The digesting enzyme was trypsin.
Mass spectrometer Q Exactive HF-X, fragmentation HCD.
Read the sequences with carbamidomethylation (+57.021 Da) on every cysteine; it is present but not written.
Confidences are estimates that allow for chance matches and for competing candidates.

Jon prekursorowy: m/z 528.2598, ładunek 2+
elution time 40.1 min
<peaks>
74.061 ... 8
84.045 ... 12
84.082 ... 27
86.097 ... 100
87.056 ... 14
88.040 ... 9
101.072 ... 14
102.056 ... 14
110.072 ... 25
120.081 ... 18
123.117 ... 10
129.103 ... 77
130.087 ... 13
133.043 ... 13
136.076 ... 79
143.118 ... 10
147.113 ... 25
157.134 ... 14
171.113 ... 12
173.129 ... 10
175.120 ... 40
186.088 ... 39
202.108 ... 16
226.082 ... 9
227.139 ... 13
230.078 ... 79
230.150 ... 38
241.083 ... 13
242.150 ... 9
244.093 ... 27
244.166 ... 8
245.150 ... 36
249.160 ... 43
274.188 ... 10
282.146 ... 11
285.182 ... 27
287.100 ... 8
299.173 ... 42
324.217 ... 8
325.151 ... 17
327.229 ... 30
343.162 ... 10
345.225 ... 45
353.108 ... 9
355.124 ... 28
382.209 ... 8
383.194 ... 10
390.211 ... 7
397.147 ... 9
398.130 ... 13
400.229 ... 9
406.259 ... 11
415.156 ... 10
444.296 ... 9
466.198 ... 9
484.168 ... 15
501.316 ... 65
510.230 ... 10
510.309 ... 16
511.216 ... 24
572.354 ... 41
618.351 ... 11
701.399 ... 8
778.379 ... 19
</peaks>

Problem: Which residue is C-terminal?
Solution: Arginine, symbol R.

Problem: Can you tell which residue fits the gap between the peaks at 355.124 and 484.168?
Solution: The observed gap, 129.044, agrees with the residue mass of glutamate (E), 129.043.

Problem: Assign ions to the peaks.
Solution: y(1) 175.120 | y(2) 274.188 | y(3) 345.225 | y(4) 444.296 | y(5) 501.316 | y(6) 572.354 | y(7) 701.399 | b(2) 241.083 | b(3) 355.124 | b(4) 484.168 | a(1) 84.045 | AGVA internal 299.173 | N immonium 87.056 | Q immonium 101.072 | E immonium 102.056

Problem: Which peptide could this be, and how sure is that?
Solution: [Gln->pyro-Glu]-QENEAGVAVR
Assignment confidence: 99%

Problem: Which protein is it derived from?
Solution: Uncharacterized protein (Esi_0474_0004, D7G2F4), residues 60 to 69.

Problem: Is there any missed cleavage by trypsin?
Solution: No site was missed.

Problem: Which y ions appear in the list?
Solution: y1, y2, y3, y4, y5, y6 and y7.

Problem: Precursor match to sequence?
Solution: The theoretical value, m/z 528.2594, yields a relative error of +0.7 ppm.